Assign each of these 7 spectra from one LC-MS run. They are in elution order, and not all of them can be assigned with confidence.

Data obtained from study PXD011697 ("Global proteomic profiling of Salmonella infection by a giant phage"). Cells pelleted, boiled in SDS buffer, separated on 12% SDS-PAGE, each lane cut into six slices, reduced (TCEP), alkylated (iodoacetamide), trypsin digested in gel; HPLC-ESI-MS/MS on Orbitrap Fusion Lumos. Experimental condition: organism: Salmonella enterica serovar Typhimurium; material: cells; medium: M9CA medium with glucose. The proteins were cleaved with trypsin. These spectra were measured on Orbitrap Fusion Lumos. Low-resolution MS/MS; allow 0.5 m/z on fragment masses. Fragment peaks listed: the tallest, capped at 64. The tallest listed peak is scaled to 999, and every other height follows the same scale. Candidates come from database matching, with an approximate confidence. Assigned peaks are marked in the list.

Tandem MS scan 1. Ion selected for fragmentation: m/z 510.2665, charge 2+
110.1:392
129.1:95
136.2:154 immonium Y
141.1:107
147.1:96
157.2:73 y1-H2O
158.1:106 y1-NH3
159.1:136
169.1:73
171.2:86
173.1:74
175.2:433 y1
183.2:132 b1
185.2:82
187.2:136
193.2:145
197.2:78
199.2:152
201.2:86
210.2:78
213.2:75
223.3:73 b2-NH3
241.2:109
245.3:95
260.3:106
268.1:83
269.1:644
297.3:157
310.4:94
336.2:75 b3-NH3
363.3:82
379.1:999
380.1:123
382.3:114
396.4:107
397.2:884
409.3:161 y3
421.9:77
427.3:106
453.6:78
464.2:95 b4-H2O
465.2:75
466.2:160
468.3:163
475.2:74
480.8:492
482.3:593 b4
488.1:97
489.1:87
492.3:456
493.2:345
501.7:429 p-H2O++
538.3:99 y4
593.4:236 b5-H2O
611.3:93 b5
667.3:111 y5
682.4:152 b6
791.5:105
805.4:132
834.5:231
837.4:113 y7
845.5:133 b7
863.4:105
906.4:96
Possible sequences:
1) (+26.02)-RGIEEAYR, 75%

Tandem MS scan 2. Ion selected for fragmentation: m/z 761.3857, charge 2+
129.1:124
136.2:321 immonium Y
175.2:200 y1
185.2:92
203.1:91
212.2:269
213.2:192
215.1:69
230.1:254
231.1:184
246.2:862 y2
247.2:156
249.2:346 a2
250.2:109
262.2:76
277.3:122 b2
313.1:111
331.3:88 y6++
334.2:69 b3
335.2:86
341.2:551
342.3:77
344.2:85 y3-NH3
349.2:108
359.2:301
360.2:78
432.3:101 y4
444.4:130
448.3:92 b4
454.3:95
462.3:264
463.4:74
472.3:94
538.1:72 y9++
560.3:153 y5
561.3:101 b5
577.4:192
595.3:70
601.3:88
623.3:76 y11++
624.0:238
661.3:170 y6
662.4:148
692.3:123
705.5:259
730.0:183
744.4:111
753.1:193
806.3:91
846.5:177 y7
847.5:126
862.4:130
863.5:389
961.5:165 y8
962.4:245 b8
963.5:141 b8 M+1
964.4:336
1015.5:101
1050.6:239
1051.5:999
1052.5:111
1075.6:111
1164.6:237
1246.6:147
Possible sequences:
1) LYGNLDK(+57.02)TQADAR, 75%

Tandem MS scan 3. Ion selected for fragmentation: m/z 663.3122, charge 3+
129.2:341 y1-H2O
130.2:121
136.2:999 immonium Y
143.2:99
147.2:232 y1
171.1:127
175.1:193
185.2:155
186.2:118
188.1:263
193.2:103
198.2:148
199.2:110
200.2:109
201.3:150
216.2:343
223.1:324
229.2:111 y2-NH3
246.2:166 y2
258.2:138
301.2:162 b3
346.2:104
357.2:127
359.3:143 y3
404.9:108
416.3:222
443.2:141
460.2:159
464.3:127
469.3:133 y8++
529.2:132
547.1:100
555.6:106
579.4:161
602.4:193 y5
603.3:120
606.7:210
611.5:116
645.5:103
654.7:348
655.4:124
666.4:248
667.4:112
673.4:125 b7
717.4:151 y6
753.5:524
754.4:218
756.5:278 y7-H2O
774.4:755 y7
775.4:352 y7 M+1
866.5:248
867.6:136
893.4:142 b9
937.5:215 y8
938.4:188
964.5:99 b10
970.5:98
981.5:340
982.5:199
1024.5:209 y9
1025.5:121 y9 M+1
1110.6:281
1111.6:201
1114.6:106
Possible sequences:
1) GKDISN(+0.98)GYGASYGDQDIVK, 95%
Modifications: deamidation on N6; Mass error: -1.2 ppm; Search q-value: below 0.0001

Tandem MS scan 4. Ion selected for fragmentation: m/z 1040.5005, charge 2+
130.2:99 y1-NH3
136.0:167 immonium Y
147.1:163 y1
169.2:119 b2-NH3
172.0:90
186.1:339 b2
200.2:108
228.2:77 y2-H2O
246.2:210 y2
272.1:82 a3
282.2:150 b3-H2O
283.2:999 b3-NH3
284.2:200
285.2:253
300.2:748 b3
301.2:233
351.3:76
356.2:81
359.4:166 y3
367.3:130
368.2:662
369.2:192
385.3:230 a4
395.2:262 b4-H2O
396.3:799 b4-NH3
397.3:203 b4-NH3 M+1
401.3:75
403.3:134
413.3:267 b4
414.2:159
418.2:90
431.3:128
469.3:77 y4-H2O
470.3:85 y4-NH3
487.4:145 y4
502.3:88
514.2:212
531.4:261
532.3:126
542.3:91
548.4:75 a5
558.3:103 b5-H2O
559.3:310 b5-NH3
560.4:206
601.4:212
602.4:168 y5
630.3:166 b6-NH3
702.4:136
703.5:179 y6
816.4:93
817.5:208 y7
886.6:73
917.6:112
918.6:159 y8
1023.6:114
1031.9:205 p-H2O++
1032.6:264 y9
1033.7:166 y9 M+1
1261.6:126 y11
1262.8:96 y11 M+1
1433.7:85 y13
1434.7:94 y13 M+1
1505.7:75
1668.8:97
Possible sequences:
1) QGNLYAGDTQNTNTN(+0.98)QLVK, 40%
2) QGNLYAGDTQNTN(+0.98)TNQLVK, 25%
3) QGNLYAGDTQN(+0.98)TNTNQLVK, 20%
4) QGNLYAGDTQ(+0.98)NTNTNQLVK, 5%
Positional isomers that this scan does not fully resolve.

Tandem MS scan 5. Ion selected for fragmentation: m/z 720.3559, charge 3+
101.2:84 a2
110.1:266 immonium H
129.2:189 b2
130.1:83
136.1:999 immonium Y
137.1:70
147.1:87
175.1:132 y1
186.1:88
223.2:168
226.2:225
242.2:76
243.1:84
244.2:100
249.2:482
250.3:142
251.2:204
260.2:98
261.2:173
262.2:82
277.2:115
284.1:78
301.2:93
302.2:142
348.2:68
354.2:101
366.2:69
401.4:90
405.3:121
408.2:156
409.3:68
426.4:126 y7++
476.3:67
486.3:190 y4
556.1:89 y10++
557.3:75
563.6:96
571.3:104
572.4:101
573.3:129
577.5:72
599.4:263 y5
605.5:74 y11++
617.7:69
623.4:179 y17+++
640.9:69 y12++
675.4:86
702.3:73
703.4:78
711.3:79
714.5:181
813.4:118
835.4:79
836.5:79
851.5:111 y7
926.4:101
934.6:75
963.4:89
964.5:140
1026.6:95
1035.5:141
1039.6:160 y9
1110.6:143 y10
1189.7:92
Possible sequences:
1) GAYPQQSM(+15.99)AVASTHDLPTLR, 99%
Modifications: oxidation on M8; Mass error: -0.8 ppm; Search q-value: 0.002

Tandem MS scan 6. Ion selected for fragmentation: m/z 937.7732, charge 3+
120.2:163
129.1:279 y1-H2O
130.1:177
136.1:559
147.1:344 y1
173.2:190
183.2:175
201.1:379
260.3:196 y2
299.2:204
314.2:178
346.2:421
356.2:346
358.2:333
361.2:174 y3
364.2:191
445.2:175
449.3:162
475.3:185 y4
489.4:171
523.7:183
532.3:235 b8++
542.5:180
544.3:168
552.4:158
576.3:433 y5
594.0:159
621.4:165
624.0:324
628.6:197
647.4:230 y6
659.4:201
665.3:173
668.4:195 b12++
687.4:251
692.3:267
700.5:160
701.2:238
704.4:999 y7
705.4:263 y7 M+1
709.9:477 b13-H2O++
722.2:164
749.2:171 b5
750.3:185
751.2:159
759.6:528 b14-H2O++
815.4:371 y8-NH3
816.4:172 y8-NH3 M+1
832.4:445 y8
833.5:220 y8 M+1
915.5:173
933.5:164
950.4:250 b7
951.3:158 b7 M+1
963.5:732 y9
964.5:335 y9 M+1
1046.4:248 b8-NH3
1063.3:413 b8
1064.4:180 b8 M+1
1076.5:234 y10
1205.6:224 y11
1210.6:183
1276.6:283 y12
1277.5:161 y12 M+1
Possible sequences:
1) (+57.02)-WMMDQSNIGSGATVAELMQGATNTLK, 35%
2) WM(+57.02)MDQSNIGSGATVAELMQGATNTLK, 25%
Positional isomers that this scan does not fully resolve.

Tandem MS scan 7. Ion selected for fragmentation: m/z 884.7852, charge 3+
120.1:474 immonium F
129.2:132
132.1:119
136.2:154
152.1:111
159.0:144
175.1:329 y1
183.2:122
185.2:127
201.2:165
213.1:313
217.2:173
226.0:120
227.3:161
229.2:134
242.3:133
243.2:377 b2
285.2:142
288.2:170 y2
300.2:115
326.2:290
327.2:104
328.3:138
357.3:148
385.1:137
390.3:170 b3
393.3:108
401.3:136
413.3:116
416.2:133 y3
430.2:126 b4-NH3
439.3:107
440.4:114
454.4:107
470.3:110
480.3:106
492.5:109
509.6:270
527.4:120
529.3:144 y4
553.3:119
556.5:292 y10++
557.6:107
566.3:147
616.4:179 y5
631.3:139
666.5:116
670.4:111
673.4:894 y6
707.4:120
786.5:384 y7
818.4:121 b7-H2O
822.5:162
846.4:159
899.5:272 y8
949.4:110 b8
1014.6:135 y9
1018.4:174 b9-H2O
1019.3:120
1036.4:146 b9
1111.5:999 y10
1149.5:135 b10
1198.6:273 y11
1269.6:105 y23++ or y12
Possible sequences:
1) NQFGGW(+31.99)NLSLFSASPDLLGSLQLR, 85%
Modifications: dioxidation on W6; Mass error: -0.2 ppm; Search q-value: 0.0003